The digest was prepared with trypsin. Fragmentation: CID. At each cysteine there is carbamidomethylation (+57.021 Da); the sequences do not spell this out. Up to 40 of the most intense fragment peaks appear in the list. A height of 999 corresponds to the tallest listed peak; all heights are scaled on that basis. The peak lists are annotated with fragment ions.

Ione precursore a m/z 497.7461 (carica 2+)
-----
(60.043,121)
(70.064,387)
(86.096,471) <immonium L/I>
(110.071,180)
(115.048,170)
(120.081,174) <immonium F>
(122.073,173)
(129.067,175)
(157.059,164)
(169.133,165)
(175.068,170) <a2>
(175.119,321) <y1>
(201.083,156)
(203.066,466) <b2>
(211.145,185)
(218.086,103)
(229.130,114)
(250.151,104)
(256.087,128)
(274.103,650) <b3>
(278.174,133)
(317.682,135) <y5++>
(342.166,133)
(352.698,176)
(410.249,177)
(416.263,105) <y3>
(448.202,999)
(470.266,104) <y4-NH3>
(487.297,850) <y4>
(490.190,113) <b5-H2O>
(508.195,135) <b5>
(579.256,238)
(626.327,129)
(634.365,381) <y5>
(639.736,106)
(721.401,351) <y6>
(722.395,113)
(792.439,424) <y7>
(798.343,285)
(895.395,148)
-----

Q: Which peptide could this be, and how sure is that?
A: SDASFAQLR
Assignment confidence: good
Alternatives: -